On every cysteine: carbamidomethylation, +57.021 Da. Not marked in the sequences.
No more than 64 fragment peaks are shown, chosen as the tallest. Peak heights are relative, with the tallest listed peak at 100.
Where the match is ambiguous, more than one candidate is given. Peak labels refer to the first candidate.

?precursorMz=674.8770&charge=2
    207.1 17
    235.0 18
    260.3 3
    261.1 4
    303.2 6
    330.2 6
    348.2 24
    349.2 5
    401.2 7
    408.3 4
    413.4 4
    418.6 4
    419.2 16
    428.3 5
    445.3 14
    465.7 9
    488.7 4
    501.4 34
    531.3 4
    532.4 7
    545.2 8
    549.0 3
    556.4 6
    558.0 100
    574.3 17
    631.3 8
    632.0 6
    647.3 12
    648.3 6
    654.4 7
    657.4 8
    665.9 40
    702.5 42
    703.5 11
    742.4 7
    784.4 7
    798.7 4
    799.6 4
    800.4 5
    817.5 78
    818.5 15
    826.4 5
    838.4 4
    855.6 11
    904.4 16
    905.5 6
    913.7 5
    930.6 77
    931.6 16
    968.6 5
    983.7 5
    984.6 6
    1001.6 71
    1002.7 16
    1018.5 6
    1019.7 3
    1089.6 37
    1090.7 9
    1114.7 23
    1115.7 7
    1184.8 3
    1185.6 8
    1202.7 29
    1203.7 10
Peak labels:
ion	m/z
y2	260.3
y4	445.3
y5	574.3
y6	702.5
y7	817.5
y8	930.6
y8^2	465.7
y9	1001.6
y9^2	501.4
y10	1114.7
y10^2	558.0
y11^2	631.3
b2	235.0
b3	348.2
b4	419.2
b5	532.4
b6	647.3
b8	904.4
b9	1018.5
b10	1089.6
b11	1202.7
y4-NH3	428.3
y7-NH3	800.4
y9-H2O	983.7
y9-NH3	984.6
b3-H2O	330.2
b4-H2O	401.2
b11-NH3	1185.6
a2	207.1
p-H2O^2	665.9
b6 M+1	648.3
y6 M+1	703.5
y7 M+1	818.5
b8 M+1	905.5
y8 M+1	931.6
y9 M+1	1002.7
b9 M+1	1019.7
b10 M+1	1090.7
y10 M+1	1115.7
b11 M+1	1203.7
Candidate: SFLALDKENAIK, probability 99%
Formula: C61H101N15O19
Error: -0.3 ppm
Backbone bonds with an ion: 11 of 11
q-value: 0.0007
Observed mass: 1347.739 Da
Residues whose order the peaks leave open: none

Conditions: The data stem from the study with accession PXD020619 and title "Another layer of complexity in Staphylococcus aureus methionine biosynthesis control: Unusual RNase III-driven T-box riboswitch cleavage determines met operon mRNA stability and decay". The sample derives from Staphylococcus aureus subsp. aureus str. Newman. Recorded for this sample: strain: Newman; material: cells; medium: chemically defined medium without methionine; treatment: methionine addition after methionine deprivation; dose: 10 mM methionine. Protease: trypsin. Fragment m/z values are accurate only to about 0.5.